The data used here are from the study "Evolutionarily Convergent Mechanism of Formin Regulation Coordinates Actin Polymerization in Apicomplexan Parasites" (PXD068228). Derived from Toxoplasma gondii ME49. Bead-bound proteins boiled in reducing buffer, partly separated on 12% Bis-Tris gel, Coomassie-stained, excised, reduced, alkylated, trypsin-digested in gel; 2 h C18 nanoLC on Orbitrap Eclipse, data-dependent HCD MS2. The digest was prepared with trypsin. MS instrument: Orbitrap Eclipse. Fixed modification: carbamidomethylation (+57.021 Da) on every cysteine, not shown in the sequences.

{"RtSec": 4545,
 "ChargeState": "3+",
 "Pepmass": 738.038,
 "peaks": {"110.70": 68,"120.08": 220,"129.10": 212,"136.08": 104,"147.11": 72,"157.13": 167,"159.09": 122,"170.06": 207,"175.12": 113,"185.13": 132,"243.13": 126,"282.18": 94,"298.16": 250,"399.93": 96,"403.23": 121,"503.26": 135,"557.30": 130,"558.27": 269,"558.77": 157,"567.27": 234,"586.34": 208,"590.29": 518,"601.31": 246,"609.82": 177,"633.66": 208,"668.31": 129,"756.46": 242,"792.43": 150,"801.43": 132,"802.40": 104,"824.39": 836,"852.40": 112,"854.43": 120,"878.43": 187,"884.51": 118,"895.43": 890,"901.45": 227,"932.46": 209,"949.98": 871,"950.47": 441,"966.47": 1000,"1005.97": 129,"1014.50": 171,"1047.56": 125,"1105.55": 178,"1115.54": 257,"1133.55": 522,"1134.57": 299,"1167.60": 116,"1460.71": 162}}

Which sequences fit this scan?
{"LAESRPFMNSLAASFSSSGPR": 0.90}

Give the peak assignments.
966.47 y(10), 895.43 y(9), 824.39 y(8), 1133.55 b(10), 590.29 y(6), 558.27 b(10)-H2O(2+), 1115.54 b(10)-H2O, 567.27 b(10)(2+), 120.08 immonium F, 932.46 b(8), 1105.55 a(10), 1014.50 y(19)(2+), 157.13 a(2), 558.77 b(10)-NH3(2+), 503.26 y(5), 801.43 b(7), 185.13 b(2), 557.30 b(5), 1005.97 y(19)-NH3(2+), 243.13 y(5)-H2O(2+), 175.12 y(1)